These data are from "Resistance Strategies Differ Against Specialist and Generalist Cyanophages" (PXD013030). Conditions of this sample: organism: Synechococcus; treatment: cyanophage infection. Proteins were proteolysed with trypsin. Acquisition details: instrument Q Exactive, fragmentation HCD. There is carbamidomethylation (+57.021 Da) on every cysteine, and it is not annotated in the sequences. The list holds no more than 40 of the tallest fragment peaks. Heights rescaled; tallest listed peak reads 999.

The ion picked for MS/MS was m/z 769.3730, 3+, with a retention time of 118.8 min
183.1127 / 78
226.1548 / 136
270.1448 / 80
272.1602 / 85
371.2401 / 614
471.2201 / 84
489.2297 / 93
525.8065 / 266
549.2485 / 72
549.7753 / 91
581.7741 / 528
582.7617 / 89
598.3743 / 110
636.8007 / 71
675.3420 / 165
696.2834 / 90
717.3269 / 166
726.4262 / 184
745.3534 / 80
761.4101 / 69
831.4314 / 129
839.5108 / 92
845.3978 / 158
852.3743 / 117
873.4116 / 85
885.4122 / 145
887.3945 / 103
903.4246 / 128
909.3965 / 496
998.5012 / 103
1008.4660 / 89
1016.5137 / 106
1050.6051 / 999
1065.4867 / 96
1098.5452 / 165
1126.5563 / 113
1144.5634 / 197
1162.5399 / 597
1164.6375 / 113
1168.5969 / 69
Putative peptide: LGTPSAAM[+15.9949]TGIQPGVGGVM[+15.9949]TGDEK (prob. 90%)
Precursor mass error: +1.8 ppm
Matched intensity: 49%
Backbone bonds with an ion: 11 of 23
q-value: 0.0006
Stretches of unproven order: L1-T3, P4-M8, T9-G10, G17-V18, T20-K24
Peak annotations: 272.1602: b_3 | 549.2485: y_5 | 549.7753: y_12-CH4SO²⁺ | 581.7741: y_12²⁺ | 636.8007: y_13-H2O²⁺ | 696.2834: y_6 | 745.3534: b_8 | 845.3978: y_9-CH4SO | 852.3743: y_8 | 885.4122: b_10-H2O | 903.4246: b_10 | 909.3965: y_9 | 998.5012: b_11-H2O | 1008.4660: y_10 | 1016.5137: b_11 | 1065.4867: y_11 | 1098.5452: y_12-CH4SO | 1126.5563: b_12-H2O | 1144.5634: b_12 | 1162.5399: y_12
Further peaks fit a co-eluting peptide: LSSSNPNLQNIPVR, charge 2, m/z 769.92; its peaks: 371.2401: y_3 | 489.2297: b_5 | 726.4262: y_6 | 839.5108: y_7 | 1050.6051: y_9 | 1168.5969: b_11